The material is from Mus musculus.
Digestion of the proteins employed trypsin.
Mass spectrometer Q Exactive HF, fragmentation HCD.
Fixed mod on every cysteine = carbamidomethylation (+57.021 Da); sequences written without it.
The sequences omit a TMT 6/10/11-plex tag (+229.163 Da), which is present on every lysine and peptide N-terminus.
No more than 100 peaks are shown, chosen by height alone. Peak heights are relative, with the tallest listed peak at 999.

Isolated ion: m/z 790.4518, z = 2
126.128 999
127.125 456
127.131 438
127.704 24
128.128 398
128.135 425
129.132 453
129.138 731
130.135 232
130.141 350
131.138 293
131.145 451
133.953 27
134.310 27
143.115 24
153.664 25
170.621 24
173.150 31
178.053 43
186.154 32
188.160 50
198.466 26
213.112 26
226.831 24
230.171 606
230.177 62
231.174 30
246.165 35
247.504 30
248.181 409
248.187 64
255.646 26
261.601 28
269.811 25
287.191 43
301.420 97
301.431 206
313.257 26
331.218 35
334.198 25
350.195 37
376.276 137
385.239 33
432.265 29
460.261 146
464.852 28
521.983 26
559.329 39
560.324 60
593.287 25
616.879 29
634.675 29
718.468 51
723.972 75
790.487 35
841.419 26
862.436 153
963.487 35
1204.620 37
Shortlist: {"TEVTSDTLQK": "secure, 99%"}
Modified residues: only the fixed ones; Calculated mass: 1578.8870 Da; Error: +1.3 ppm; Explained intensity: 78%; Bonds covered: 6 of 9; Order not shown by the fragments: T4-D6, L8-Q9
Matched peaks: y1 376.276, y4 718.468, b1 331.218, b2 460.261, b3 559.329, b6 862.436, b7 963.487, b9 1204.620, a2 432.265, cleaved tag 230.171, tag reporter 126.128, tag reporter 127.125, tag reporter 127.131, tag reporter 128.128, tag reporter 128.135, tag reporter 129.132, tag reporter 129.138, tag reporter 130.135, tag reporter 130.141, tag reporter 131.138, tag reporter 131.145, cleaved tag iso1 231.174